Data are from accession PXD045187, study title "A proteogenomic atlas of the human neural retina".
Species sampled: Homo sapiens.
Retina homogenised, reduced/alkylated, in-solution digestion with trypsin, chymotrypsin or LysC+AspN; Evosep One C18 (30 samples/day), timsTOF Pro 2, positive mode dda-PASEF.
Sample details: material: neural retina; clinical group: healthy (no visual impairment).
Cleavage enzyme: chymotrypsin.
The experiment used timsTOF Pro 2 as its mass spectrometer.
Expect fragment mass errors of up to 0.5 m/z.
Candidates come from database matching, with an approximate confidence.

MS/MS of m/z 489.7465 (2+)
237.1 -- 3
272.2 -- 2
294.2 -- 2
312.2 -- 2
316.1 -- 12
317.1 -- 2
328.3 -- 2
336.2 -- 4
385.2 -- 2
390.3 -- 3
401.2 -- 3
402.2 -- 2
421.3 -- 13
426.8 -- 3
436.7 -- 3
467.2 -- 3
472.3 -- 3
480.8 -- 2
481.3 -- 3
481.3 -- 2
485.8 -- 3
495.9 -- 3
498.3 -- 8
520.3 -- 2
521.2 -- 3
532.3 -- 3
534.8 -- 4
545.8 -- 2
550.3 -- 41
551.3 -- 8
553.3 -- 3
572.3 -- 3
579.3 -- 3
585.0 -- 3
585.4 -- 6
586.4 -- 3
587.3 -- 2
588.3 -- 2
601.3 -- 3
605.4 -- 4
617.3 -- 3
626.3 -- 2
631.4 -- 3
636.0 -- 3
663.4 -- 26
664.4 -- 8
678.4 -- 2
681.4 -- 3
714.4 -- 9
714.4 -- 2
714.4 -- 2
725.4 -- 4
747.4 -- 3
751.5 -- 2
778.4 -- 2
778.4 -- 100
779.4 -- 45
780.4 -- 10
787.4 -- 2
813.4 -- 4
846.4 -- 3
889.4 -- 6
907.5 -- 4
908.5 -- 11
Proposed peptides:
1) AEDLERVF, 0.99
PTMs: none | Formula: C43H67N11O15 | Monoisotopic mass: 977.4818 Da | Intensity explained: 64% | Bond coverage: 7 of 7 | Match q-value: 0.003 | Protein's organism: Homo sapiens
Matched peaks:
- y6+, 778.4
- y6+ 13C, 779.4
- y4+, 550.3
- y5+, 663.4
- y3+, 421.3
- b3+, 316.1
- b6+, 714.4
- y4+ 13C, 551.3
- y5+ 13C, 664.4
- y7-H2O+, 889.4
- b7+, 813.4
- y7+, 907.5
- a4+, 401.2
- y4-H2O+, 532.3